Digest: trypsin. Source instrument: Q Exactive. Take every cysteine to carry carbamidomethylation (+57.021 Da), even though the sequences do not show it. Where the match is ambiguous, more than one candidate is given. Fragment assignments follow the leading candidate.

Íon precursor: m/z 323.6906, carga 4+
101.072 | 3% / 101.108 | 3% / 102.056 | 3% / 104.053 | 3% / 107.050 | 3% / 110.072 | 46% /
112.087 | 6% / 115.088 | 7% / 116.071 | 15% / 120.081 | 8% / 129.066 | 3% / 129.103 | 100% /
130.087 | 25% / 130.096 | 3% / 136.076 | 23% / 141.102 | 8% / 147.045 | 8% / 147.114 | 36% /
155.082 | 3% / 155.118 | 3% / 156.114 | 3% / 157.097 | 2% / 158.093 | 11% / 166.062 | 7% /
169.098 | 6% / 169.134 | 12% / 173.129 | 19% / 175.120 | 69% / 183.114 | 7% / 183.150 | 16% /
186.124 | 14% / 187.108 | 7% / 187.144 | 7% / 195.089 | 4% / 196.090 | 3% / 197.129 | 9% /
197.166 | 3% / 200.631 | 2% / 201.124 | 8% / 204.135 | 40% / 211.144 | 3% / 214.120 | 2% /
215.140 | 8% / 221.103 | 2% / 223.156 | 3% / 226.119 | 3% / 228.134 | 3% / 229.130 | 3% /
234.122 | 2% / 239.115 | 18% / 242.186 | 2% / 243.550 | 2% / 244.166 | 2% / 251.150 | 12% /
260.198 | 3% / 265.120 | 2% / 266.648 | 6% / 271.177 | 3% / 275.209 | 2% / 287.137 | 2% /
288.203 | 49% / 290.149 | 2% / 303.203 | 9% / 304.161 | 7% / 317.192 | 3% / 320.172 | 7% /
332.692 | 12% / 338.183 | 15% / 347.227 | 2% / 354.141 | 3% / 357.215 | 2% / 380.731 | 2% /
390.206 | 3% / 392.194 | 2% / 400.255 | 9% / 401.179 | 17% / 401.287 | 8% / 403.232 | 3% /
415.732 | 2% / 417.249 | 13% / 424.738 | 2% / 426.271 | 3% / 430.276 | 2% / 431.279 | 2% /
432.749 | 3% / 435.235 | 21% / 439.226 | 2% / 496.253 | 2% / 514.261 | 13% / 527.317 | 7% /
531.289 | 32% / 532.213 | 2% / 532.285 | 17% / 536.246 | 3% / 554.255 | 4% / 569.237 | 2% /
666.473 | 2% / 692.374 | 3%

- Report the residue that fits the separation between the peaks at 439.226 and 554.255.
  The residue matching the gap of 115.029 is aspartate (D), residue mass 115.027.

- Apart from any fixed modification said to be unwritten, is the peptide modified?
  No.

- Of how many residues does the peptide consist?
  Number of residues: 12.

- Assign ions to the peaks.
  147.11 y1 +K; 204.14 y2 +G; 303.20 y3 +V; 400.26 y4 +P; 200.63 y4²⁺; 201.12 b2 +SL; 338.18 b3 +H; 439.23 b4 +T; 554.26 b5 +D; 390.21 b7²⁺ +KP; 129.10 y1-H2O; 130.09 y1-NH3; 186.12 y2-H2O; 187.11 y2-NH3; 183.11 b2-H2O; 320.17 b3-H2O; 536.25 b5-H2O; 173.13 a2; 354.14 int HTD; 101.11 imm K; 110.07 imm H

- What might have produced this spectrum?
  SLHTDKPLPVGK [0.99]

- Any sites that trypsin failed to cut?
  Zero.

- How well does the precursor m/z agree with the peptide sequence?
  The theoretical m/z is 323.6897, which gives an error of +2.9 ppm.

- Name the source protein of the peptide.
  Large ribosomal subunit protein uL15m (mrpl10, Q7SB98), residues 215 to 226.

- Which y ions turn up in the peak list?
  y1, y2, y3 and y4.